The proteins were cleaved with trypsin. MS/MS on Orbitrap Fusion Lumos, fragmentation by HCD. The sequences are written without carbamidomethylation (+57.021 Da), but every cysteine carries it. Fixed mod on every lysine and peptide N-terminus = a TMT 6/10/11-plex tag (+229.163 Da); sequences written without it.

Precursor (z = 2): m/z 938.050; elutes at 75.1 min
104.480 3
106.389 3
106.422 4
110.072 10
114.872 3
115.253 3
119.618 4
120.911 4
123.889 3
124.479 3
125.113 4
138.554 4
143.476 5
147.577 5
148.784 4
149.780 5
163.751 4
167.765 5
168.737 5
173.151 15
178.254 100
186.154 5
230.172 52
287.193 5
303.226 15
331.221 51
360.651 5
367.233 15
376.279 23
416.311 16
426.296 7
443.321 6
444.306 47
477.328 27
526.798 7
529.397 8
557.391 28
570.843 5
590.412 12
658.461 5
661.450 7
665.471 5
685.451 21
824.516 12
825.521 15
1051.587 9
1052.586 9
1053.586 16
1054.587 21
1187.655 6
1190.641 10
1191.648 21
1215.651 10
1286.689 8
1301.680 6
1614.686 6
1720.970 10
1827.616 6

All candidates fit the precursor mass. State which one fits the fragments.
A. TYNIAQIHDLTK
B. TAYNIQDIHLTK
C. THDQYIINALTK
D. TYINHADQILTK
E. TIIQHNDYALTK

E - TIIQHNDYALTK. Compare the matched b and y ions: 4 for A, 4 for B, 5 for C, 4 for D and 12 for E.

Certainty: high, 99%
Matched peaks:
| m/z | ion |
|---|---|
| 376.279 | y1 |
| 477.328 | y2 |
| 590.412 | y3 |
| 661.450 | y4 |
| 824.516 | y5 |
| 1053.586 | y7 |
| 1190.641 | y8 |
| 331.221 | b1 |
| 444.306 | b2 |
| 557.391 | b3 |
| 685.451 | b4 |
| 1051.587 | b7 |
| 1301.680 | y9-NH3 |
| 426.296 | b2-H2O |
| 303.226 | a1 |
| 416.311 | a2 |
| 529.397 | a3 |
| 110.072 | H immonium |
| 230.172 | whole tag |
| 1052.586 | b7 iso1 |